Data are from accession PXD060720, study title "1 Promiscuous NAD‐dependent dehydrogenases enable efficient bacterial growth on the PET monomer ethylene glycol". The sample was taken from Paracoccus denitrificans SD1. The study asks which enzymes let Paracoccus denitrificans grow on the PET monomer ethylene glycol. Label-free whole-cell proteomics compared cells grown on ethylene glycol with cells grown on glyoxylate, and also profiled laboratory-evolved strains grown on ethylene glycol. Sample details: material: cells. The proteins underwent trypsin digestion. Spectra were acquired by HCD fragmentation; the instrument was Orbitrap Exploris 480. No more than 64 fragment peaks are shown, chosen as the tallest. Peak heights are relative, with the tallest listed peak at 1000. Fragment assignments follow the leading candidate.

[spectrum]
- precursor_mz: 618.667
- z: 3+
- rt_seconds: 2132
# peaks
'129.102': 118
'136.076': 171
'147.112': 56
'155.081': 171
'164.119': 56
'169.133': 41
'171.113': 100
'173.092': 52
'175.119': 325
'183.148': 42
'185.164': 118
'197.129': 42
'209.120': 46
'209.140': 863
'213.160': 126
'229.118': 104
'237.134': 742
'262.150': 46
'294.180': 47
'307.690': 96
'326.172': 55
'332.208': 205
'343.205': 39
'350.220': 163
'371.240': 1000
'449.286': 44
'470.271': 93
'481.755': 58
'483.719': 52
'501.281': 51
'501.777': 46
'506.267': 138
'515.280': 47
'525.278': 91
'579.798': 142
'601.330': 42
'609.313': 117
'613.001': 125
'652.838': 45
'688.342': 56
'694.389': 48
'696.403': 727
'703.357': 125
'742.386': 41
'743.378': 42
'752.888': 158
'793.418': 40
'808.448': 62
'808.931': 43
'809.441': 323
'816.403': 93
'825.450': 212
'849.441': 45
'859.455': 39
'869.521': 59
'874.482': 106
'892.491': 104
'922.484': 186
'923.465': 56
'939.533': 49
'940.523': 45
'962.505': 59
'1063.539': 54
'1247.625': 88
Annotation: y1 +R 175.12, y3 +PV 371.24, y6 +PID 696.40, y7 +E 825.45, y8 +H 962.51, y8^2 481.76, y9 +T 1063.54, y11^2 +GP 609.31, y12^2 +S 652.84, y13^2 +T 703.36, y14^2 +V 752.89, y15^2 +I 809.44, b2 +HV 237.13, b3 +I 350.22, b4 +V 449.29, b7 +TSG 694.39, b9 +PT 892.49, b10^2 +H 515.28, b11^2 +E 579.80, b14^2 +PID 742.39, b3-H2O 332.21, b9-H2O 874.48, b10-H2O^2 506.27, a2 209.14, precursor-NH3^3 613.00, int GP 155.08, int PV-CO 169.13, int VI-CO 185.16, int PV 197.13, int VI 213.16, int ID 229.12, int PID 326.17
Possible identities:
1) HVIVTSGPTHEPIDPVR (high)
Calculated mass: 1852.9795 Da
Backbone bonds with an ion: 12 of 16
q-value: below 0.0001
Measured neutral mass: 1852.979 Da
Stretches of unproven order: H1-V2, P12-D14, P15-V16